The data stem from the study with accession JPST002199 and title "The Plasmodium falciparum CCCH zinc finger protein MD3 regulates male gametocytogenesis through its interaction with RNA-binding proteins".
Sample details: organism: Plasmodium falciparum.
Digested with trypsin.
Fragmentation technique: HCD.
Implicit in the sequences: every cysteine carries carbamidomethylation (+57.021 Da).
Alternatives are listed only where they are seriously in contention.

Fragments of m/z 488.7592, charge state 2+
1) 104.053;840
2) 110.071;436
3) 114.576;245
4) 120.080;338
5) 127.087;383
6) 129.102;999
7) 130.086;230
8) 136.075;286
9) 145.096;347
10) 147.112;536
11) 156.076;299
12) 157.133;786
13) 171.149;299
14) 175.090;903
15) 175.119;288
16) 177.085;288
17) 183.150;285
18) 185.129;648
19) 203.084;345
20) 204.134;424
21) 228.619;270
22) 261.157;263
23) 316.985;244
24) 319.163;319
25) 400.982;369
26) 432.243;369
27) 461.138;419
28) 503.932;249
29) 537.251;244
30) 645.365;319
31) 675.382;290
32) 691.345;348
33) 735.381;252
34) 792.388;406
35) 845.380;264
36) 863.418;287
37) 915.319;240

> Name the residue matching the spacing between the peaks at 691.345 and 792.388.
The distance between the peaks is 101.043, which fits the residue mass of threonine (T), 101.048.

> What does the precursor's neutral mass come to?
975.504 Da = 2 × (m/z − 1.00728).

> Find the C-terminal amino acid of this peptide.
Lysine (K).

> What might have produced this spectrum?
IATMQIDGK
How sure: confident, 99%
Other candidates: nothing close

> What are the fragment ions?
y1-H2O+ at 129.10; M immonium at 104.05; a2+ at 157.13; b2+ at 185.13; y1+ at 147.11; y2+ at 204.13; y7+ at 792.39; y4+ at 432.24; y6+ at 691.35; y3+ at 319.16; y8+ at 863.42; y1-NH3+ at 130.09

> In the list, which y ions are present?
y1, y2, y3, y4, y6, y7 and y8.

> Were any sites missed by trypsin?
None present.

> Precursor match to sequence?
The calculated m/z equals 488.7602; accordingly, the error equals -2.1 ppm.